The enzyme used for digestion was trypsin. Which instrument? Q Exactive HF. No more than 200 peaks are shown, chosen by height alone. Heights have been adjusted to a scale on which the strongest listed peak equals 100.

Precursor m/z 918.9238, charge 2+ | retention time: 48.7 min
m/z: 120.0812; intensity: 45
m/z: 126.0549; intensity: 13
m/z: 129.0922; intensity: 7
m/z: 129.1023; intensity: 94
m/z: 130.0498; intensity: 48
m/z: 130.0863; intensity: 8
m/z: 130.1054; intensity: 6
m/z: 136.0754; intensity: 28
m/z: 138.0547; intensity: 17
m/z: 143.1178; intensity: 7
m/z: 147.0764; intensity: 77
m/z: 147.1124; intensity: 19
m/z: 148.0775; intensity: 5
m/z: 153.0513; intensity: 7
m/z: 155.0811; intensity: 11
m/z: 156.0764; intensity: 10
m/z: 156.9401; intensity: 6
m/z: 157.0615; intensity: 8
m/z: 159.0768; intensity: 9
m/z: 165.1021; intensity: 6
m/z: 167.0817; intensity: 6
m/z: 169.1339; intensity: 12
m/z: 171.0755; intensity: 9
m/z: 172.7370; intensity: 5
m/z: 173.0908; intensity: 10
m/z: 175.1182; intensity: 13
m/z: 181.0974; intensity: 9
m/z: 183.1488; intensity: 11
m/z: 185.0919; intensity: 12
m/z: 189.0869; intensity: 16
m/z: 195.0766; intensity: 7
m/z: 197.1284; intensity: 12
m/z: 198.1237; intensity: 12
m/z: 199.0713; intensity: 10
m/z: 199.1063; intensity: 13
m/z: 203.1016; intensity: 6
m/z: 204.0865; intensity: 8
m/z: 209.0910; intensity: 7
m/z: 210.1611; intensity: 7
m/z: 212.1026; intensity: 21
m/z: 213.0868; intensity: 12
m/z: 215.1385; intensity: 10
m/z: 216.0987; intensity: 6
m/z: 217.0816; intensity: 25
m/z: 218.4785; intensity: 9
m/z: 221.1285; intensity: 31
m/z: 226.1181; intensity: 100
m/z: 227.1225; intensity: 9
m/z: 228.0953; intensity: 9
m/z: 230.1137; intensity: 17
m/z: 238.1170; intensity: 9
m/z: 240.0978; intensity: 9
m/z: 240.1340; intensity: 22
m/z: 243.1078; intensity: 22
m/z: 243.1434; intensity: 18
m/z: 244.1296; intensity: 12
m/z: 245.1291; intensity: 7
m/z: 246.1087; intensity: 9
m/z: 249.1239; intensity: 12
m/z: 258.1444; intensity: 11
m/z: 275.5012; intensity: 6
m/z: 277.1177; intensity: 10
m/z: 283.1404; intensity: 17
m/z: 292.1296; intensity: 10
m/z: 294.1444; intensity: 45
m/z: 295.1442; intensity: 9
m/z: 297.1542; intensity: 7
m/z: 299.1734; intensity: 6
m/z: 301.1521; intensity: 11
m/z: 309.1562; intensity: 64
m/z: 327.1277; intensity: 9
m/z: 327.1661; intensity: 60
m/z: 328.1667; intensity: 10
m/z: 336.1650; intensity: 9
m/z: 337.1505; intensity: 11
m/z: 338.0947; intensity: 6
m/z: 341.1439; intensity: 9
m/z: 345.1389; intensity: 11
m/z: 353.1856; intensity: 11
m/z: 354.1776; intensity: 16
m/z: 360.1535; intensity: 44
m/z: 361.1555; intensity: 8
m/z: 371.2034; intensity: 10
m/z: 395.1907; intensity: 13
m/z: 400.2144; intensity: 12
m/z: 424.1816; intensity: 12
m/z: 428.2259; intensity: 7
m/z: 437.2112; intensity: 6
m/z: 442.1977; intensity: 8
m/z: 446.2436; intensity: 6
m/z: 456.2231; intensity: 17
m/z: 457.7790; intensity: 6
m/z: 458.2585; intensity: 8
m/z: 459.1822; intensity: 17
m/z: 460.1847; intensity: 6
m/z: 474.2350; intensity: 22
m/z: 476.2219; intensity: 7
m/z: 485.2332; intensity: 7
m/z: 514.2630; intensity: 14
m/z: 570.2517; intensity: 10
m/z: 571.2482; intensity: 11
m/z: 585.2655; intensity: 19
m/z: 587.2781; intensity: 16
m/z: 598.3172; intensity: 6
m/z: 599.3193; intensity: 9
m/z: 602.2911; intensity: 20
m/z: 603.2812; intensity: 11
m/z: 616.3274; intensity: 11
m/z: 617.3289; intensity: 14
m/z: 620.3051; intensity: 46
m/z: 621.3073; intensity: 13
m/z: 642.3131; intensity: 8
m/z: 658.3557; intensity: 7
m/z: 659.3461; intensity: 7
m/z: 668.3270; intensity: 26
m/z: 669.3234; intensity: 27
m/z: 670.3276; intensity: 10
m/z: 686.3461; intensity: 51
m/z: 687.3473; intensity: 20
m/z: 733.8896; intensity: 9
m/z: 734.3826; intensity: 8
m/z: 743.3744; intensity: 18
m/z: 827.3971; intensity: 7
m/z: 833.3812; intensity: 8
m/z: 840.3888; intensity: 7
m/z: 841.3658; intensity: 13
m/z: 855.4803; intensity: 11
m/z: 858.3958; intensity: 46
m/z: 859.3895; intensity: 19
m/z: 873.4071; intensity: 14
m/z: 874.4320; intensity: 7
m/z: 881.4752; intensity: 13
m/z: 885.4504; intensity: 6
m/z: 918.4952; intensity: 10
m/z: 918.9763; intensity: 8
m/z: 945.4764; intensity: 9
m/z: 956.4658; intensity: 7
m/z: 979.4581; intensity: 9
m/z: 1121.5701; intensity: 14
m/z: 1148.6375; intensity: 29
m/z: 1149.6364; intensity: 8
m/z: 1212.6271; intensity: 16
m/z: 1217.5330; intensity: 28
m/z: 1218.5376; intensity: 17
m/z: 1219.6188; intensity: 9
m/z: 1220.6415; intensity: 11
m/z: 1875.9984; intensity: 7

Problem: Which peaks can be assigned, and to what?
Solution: immonium F (120.0812), y1-NH3 (130.0498), y1 (147.0764), y1 iso1 (148.0775), a2 (189.0869), b2-H2O (199.0713), b2 (217.0816), y2-NH3 (277.1177), y2 (294.1444), int. PQT-H2O (309.1562), b3-H2O (327.1277), int. PQT (327.1661), int. PQT iso1 (328.1667), int. DPQ (341.1439), b3 (345.1389), int. DPF (360.1535), int. DPF iso1 (361.1555), int. QNK (371.2034), y3 (395.1907), b4 (459.1822), b4 iso1 (460.1847), int. PQTF (474.2350), b5-NH3 (570.2517), int. PFDPQ (585.2655), b5 (587.2781), y5-H2O (602.2911), y5-NH3 (603.2812), y5 (620.3051), y5 iso1 (621.3073), a6 (658.3557), b6-NH3 (669.3234), b6-NH3 iso1 (670.3276), b6 (686.3461), b6 iso1 (687.3473), b7 (743.3744), b8-H2O (840.3888), b8-NH3 (841.3658), b8 (858.3958), y8 (979.4581), b11 (1217.5330), b11 iso1 (1218.5376)

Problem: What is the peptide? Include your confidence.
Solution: SEQNKVGDPFDPQTFQ, probability 0.99

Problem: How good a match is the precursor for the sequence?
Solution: Referenced to the computed m/z of 918.9236, the error is +0.2 ppm.